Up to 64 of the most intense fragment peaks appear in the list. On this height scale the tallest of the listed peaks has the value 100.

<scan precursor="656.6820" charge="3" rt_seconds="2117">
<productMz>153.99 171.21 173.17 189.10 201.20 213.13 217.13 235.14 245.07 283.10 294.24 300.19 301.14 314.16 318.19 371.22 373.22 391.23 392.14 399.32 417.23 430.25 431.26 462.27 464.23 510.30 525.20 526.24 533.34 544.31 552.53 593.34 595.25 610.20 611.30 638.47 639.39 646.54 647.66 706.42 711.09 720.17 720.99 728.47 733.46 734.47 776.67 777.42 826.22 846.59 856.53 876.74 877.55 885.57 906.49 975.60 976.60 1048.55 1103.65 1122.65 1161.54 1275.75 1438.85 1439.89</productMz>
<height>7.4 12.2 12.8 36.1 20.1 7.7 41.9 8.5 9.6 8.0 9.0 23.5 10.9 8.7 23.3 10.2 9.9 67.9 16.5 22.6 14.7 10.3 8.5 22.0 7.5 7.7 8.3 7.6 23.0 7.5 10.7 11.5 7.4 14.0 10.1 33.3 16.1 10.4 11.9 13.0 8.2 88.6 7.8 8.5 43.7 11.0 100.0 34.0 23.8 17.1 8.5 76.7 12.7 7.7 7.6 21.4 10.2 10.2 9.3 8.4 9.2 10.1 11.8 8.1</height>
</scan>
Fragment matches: a2+ at 189.10, b2+ at 217.13, y2+ at 294.24, b3-H2O+ at 300.19, b3+ at 318.19, y3-H2O+ at 373.22, y3+ at 391.23, y3+ isotope at 392.14, b4+ at 417.23, y4+ at 462.27, y5+ at 533.34, y10++ at 552.53, y11++ at 610.20, y12++ at 638.47, y6+ at 646.54, y13-H2O++ at 711.09, y13++ at 720.17, y7+ at 733.46, y7+ isotope at 734.47, y14++ at 776.67, y15++ at 826.22, y8+ at 846.59, y16++ at 876.74, y9+ at 975.60, y9+ isotope at 976.60, y10+ at 1103.65, b10+ at 1122.65, y12+ at 1275.75, y13+ at 1438.85, y13+ isotope at 1439.89
Assignment: SETVIYGDKEISLAAPFK, probability 99%
Formula: C90H142N20O29
Share of listed intensity explained: 68%
Backbone bonds with an ion: 15 of 17
Observed mass: 1967.024 Da
Residues whose order the peaks leave open: S1-E2, F17-K18

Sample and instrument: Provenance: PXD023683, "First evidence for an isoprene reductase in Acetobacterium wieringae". The sample was digested using trypsin. Instrument: Orbitrap Fusion Lumos (fragmentation by HCD). Expect fragment mass errors of up to 0.5 m/z.